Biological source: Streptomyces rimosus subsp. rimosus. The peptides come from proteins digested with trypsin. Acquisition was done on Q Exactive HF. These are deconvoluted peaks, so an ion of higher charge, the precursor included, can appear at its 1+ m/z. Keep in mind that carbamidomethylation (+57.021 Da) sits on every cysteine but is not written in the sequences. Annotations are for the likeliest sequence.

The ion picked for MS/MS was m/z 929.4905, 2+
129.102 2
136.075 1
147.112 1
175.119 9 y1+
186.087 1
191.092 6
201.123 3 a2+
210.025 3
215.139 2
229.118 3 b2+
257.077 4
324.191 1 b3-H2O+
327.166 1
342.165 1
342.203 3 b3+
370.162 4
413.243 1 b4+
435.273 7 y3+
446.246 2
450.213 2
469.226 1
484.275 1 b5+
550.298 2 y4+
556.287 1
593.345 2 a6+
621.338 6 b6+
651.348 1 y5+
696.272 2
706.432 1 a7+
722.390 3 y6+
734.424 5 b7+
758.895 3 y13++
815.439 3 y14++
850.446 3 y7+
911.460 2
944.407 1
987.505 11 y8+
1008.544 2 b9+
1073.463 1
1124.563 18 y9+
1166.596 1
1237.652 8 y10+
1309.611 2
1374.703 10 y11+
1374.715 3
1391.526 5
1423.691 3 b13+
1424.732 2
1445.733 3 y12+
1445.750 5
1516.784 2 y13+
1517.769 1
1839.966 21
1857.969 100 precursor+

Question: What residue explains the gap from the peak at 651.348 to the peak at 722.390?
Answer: The interval measures 71.042 and matches alanine (A), residue mass 71.037.

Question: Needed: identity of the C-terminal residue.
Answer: The residue is arginine (R).

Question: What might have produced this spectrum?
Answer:
#1 EVLAAHLHHQATDFLR [99%]

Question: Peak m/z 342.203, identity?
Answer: m/z 342.203 is due to b3+, that is, the first 3 residues (EVL), charge 1+.